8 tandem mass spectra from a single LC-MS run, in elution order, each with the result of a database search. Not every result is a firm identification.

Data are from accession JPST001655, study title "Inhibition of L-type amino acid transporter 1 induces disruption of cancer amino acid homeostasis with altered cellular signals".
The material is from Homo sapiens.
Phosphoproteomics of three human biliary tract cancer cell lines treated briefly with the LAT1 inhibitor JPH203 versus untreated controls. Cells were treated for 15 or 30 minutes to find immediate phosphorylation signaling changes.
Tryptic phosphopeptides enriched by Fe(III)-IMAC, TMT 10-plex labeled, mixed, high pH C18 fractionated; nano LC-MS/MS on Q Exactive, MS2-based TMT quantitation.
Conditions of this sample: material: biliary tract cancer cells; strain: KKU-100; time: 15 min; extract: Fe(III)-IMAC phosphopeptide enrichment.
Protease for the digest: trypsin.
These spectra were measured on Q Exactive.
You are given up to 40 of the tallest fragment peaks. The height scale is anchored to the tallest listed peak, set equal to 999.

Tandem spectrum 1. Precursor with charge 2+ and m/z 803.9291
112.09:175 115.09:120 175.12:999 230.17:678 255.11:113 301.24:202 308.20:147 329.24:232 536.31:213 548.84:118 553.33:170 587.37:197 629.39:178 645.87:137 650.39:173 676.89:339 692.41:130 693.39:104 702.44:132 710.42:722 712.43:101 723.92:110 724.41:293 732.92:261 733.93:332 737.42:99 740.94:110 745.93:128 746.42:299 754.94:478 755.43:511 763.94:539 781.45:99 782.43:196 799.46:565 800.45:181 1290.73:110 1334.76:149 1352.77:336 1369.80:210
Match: (tmt)-VSGRTS(ph)PPLLDR
Assignment confidence: 90%
Molecular formula: C63[13C]4H117N19[15N]O23P; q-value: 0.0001; Taxon: Homo sapiens; Order not shown by the fragments: S2-R4, T5-S6, P7-D11
Fragment annotation: 112.09 -> Imm-R-NH3, 175.12 -> y1, 230.17 -> intact tag, 301.24 -> a1, 308.20 -> int(PPL), 329.24 -> b1, 536.31 -> int(PPLLD), 629.39 -> b4, 692.41 -> y6-H2O, 693.39 -> y6-NH3, 710.42 -> y6, 712.43 -> b5-H2O, 754.94 -> prec-H3PO4²⁺, 755.43 -> prec-H3PO4²⁺ isotope, 799.46 -> b6-H3PO4, 1334.76 -> b11-H3PO4

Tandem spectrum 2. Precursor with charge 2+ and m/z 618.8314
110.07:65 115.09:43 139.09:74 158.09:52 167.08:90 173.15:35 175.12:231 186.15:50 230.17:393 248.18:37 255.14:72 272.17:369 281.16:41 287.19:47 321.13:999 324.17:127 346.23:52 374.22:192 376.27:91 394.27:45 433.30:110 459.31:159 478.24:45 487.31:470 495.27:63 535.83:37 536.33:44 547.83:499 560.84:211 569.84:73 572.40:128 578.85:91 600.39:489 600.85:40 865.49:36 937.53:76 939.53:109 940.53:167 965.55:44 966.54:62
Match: (tmt)-GSLLPTS(ph)PR
Assignment confidence: 90%
Other possibilities: (tmt)-GSLLPT(ph)SPR 10%
Localization is not certain.
Molecular formula: C48[13C]4H91N13[15N]O18P; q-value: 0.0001; Order not shown by the fragments: P5-S7
Fragment annotation under the best match: 158.09 -> y1-NH3, 175.12 -> y1, 230.17 -> intact tag, 255.14 -> y2-NH3, 272.17 -> y2, 287.19 -> b1, 346.23 -> a2, 374.22 -> b2, 459.31 -> a3, 487.31 -> b3, 569.84 -> prec-H3PO4²⁺, 572.40 -> a4, 600.39 -> b4

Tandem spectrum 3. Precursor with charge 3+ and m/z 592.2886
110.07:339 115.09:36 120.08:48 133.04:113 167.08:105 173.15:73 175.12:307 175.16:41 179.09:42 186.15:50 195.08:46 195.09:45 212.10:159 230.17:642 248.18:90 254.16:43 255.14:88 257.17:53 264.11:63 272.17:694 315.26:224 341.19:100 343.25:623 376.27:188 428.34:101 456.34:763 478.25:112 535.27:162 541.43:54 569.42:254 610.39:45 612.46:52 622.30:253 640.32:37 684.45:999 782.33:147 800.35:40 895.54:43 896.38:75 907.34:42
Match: (tmt)-LLIDPNC(cam)SGHS(ph)PR
Assignment confidence: 99%
Molecular formula: C69[13C]4H121N21[15N]O25PS; Taxon: Homo sapiens; Order not shown by the fragments: P5-N6, C7-S11
Fragment annotation: 110.07 -> Imm-H, 133.04 -> Imm-C(cam), 175.12 -> y1, 195.09 -> int(GH), 212.10 -> int(PN), 230.17 -> intact tag, 254.16 -> y2-H2O, 255.14 -> y2-NH3, 272.17 -> y2, 315.26 -> a1, 341.19 -> y3-H3PO4, 343.25 -> b1, 428.34 -> a2, 456.34 -> b2, 478.25 -> y4-H3PO4, 535.27 -> y5-H3PO4, 541.43 -> a3, 569.42 -> b3, 622.30 -> y6-H3PO4, 684.45 -> b4, 782.33 -> y7-H3PO4, 895.54 -> b6, 896.38 -> y8-H3PO4

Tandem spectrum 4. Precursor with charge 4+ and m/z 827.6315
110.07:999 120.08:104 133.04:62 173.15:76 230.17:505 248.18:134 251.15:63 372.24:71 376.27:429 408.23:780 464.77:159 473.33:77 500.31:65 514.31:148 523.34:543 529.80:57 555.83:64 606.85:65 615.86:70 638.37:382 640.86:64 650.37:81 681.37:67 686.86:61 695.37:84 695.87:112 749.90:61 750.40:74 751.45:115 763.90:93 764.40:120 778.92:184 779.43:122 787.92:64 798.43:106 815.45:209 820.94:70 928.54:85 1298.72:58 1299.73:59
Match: (tmt)-RNTVDLVTTC(cam)HIHS(ph)S(ph)SDDEIDFK(tmt)
Assignment confidence: 30%
Other possibilities: (tmt)-RNTVDLVTTC(cam)HIHS(ph)SS(ph)DDEIDFK(tmt) 30%; (tmt)-RNTVDLVTTC(cam)HIHSS(ph)S(ph)DDEIDFK(tmt) 20%
Localization is not certain.
Taxon: Homo sapiens
Fragment annotation under the best match: 110.07 -> Imm-H, 120.08 -> Imm-F, 133.04 -> Imm-C(cam), 230.17 -> intact tag, 251.15 -> int(HI), 376.27 -> y1, 408.23 -> b5²⁺, 464.77 -> b6²⁺, 500.31 -> b2, 514.31 -> b7²⁺, 523.34 -> y2, 555.83 -> b8-H2O²⁺, 638.37 -> y3, 695.37 -> b10²⁺, 695.87 -> b10²⁺ isotope, 751.45 -> y4, 763.90 -> b11²⁺, 764.40 -> b11²⁺ isotope, 798.43 -> b5-NH3, 815.45 -> b5, 928.54 -> b6

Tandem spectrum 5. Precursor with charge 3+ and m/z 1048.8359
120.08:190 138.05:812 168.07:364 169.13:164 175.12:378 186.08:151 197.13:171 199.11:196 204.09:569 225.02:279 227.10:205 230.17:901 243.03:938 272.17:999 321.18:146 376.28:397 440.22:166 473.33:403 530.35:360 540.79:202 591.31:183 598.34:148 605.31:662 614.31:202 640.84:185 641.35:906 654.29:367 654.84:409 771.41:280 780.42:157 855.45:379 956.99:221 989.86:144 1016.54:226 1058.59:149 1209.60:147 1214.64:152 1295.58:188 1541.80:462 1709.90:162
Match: (tmt)-DRAS(ph)PAAAEEVVPEWASC(cam)LK(tmt)S(ph)PR
Assignment confidence: 85%
Molecular formula: C124[13C]8H214N34[15N]2O46P2S; Taxon: Homo sapiens; Order not shown by the fragments: D1-E10, V11-W15, A16-S21
Fragment annotation: 175.12 -> y1, 230.17 -> intact tag, 272.17 -> y2, 321.18 -> b4-H3PO4²⁺, 440.22 -> int(PAAAE), 540.79 -> b9-H3PO4²⁺, 605.31 -> b10-H3PO4²⁺, 614.31 -> y8²⁺, 641.35 -> b4-H3PO4, 654.29 -> b10²⁺, 654.84 -> b11-H3PO4²⁺, 771.41 -> y11-H3PO4²⁺, 1058.59 -> y7-H3PO4, 1209.60 -> b10-H3PO4, 1541.80 -> y11-H3PO4

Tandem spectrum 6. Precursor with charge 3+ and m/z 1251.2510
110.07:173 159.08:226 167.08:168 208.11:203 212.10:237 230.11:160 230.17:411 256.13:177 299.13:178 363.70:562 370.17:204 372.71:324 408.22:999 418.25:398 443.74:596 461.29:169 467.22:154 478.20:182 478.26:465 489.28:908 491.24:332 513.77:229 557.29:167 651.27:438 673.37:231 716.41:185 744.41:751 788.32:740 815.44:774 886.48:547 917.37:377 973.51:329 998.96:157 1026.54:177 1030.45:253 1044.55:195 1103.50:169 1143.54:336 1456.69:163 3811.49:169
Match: (tmt)-STAPSAAASAS(ph)ASAAASSPAGGGAEALELLEHC(cam)GVC(cam)R
Assignment confidence: 40%
Other possibilities: (tmt)-STAPSAAASASASAAASS(ph)PAGGGAEALELLEHC(cam)GVC(cam)R 30%; (tmt)-STAPSAAASASAS(ph)AAASSPAGGGAEALELLEHC(cam)GVC(cam)R 10%; (tmt)-STAPSAAASASASAAAS(ph)SPAGGGAEALELLEHC(cam)GVC(cam)R 10%
Localization is not certain.
Taxon: Homo sapiens
Fragment annotation under the best match: 110.07 -> Imm-H, 159.08 -> int(SA), 212.10 -> int(SAA-H2O), 230.11 -> int(SAA), 230.17 -> intact tag, 256.13 -> int(APS), 418.25 -> b2, 461.29 -> a3, 489.28 -> b3, 491.24 -> y4, 651.27 -> y5, 673.37 -> b5, 716.41 -> a6, 744.41 -> b6, 788.32 -> y6, 815.44 -> b7, 886.48 -> b8, 917.37 -> y7, 973.51 -> b9, 1026.54 -> b10-H2O, 1030.45 -> y8, 1044.55 -> b10, 1143.54 -> y9, 1456.69 -> y12

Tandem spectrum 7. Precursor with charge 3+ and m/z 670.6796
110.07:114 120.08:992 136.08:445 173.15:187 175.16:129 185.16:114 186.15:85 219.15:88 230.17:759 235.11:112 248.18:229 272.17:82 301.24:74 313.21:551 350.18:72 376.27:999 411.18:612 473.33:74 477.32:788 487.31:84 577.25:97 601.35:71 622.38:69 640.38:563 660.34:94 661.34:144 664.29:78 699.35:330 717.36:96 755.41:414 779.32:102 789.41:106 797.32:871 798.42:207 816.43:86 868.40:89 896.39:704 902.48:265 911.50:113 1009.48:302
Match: (tmt)-T(ph)PSSDVLVFDYTK(tmt)
Assignment confidence: 99%
Molecular formula: C83[13C]8H143N16[15N]2O30P; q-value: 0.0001; Order not shown by the fragments: P2-D5
Fragment annotation: 120.08 -> Imm-F, 136.08 -> Imm-Y, 230.17 -> intact tag, 376.27 -> y1, 411.18 -> b1, 477.32 -> y2, 577.25 -> b3-H2O, 622.38 -> y3-H2O, 640.38 -> y3, 664.29 -> b4-H2O, 699.35 -> b5-H3PO4, 755.41 -> y4, 779.32 -> b5-H2O, 797.32 -> b5, 798.42 -> b6-H3PO4, 868.40 -> a6, 896.39 -> b6, 902.48 -> y5, 911.50 -> b7-H3PO4, 1009.48 -> b7

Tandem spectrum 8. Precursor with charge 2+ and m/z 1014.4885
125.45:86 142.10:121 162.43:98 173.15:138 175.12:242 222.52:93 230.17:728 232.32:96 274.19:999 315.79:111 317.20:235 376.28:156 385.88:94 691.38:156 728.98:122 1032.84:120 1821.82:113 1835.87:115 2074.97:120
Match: (tmt)-SPLS(ph)PTETFSWPDVR
Assignment confidence: 35%
Other possibilities: (tmt)-SPLSPTETFS(ph)WPDVR 10%; (tmt)-SPLSPTET(ph)FSWPDVR 5%; (tmt)-SPLSPT(ph)ETFSWPDVR 5%
Localization is not certain.
Fragment annotation under the best match: 175.12 -> y1, 230.17 -> intact tag, 274.19 -> y2, 317.20 -> b1, 1835.87 -> b14-H2O